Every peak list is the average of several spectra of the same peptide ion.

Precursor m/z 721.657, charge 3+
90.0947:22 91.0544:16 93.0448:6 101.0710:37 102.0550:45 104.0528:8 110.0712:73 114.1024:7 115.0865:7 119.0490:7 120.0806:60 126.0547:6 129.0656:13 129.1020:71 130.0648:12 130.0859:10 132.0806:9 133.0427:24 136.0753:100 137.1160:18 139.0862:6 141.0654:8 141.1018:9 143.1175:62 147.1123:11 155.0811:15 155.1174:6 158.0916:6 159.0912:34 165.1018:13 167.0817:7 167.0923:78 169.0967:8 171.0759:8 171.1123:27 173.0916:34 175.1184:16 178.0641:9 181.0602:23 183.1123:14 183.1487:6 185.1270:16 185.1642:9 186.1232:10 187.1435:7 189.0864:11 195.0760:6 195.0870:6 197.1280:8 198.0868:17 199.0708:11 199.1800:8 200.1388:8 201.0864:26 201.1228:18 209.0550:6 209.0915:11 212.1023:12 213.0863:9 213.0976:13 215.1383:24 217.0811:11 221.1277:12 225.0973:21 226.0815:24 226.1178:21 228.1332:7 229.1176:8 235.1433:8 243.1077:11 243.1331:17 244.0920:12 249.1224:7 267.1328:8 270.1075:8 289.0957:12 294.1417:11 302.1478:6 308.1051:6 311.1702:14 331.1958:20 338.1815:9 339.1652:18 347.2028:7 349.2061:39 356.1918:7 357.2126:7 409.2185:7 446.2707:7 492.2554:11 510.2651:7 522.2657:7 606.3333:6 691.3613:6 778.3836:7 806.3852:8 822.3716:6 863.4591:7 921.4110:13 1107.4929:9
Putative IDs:
1. QNLATFC[Carbamidomethyl]QTWDDENVH[Carbamidomethyl]K (confidence 0.40)
2. QNLATFC[Carbamidomethyl]QTWDDE[Carbamidomethyl]NVHK (confidence 0.10)
3. QNLATFC[Carbamidomethyl]QTWDD[Carbamidomethyl]ENVHK (confidence 0.05)
4. QNLATFC[Carbamidomethyl]QTWD[Carbamidomethyl]DENVHK (confidence 0.05)
Localization is not certain.
Peak assignments for the leading candidate: a1 101.07, imm E 102.06, imm H 110.07, imm F 120.08, y1-H2O 129.10, y1-NH3 130.09, imm C(cam) 133.04, y1 147.11, imm W 159.09, b2-H2O 225.10, b2-NH3 226.08, b2 243.11, b3-H2O 338.18, b3-NH3 339.17, b3 356.19, b4-H2O 409.22, b5-H2O 510.27

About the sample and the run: Species sampled: Escherichia coli. The fragmentation method was HCD.